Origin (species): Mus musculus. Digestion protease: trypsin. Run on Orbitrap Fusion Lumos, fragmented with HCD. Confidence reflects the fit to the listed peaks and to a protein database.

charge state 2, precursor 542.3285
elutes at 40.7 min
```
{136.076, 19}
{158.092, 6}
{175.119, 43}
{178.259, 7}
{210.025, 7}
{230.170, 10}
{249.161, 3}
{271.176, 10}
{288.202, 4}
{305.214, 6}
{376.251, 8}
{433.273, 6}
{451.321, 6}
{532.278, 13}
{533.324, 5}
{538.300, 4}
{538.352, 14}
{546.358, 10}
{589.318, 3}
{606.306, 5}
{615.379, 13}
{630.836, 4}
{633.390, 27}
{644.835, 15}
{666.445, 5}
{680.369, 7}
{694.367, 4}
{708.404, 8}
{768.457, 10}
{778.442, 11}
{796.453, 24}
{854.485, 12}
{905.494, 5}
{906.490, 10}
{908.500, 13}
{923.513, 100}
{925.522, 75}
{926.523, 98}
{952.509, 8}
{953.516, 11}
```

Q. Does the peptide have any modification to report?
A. Yes, modified as follows: a TMTpro tag on the N-terminus.

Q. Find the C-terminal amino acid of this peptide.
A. R, arginine.

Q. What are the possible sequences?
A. (+304.21)-AGLSYIR - confident, 99%

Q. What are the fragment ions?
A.
175.119: y1 +R
288.202: y2 +I
538.300: y4 +SY
708.404: y6 +GL
376.251: b1 +(+304.21)-A
433.273: b2 +G
546.358: b3 +L
633.390: b4 +S
796.453: b5 +Y
158.092: y1-NH3
271.176: y2-NH3
615.379: b4-H2O
778.442: b5-H2O
768.457: a5
533.324: prec-H2O++
136.076: imm Y
305.214: tag ion